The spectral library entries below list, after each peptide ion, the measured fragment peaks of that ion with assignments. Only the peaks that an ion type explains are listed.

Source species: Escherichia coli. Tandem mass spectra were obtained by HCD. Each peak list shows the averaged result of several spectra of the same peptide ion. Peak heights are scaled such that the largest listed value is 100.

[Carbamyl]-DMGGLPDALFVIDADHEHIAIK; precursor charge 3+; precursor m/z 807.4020
1. Mz 1507.7899, rel 16, ann y13
2. Mz 1360.7218, rel 21, ann y12
3. Mz 1261.6541, rel 33, ann y11
4. Mz 1148.5693, rel 26, ann y10
5. Mz 1066.0585, rel 5, ann y20 2+
6. Mz 1033.5420, rel 14, ann y9
7. Mz 962.5056, rel 7, ann y8
8. Mz 952.4995, rel 48, ann y17 2+
9. Mz 847.4761, rel 17, ann y7
10. Mz 846.4579, rel 9, ann y15 2+
11. Mz 810.9389, rel 5, ann y14 2+
12. Mz 754.3984, rel 11, ann y13 2+
13. Mz 710.4223, rel 5, ann y6
14. Mz 643.3452, rel 23, ann internal-PDALFV
15. Mz 581.3770, rel 10, ann y5
16. Mz 544.2770, rel 31, ann internal-PDALF
17. Mz 444.3174, rel 7, ann y4
18. Mz 404.1235, rel 100, ann b4
19. Mz 397.2080, rel 33, ann internal-LPDA
20. Mz 386.1131, rel 18, ann b4-H2O
21. Mz 347.1020, rel 83, ann b3
22. Mz 332.1950, rel 6, ann internal-ALF
23. Mz 331.2339, rel 20, ann y3
24. Mz 329.0913, rel 42, ann b3-H2O
25. Mz 300.1556, rel 4, ann internal-DAL
26. Mz 290.0803, rel 31, ann b2
27. Mz 284.1239, rel 65, ann internal-PDA
28. Mz 272.0699, rel 18, ann b2-H2O
29. Mz 262.0859, rel 6, ann a2
30. Mz 260.1964, rel 9, ann y2
31. Mz 246.0905, rel 40, ann internal-MGG
32. Mz 213.0868, rel 22, ann internal-PD
33. Mz 189.0694, rel 11, ann internal-MG
34. Mz 159.0400, rel 7, ann b1
35. Mz 147.1128, rel 12, ann y1
36. Mz 131.0450, rel 6, ann a1
37. Mz 130.0865, rel 5, ann y1-NH3
38. Mz 129.1024, rel 9, ann y1-H2O
39. Mz 120.0811, rel 13, ann imm(F)
40. Mz 104.0532, rel 59, ann imm(M)
Match confidence: 99%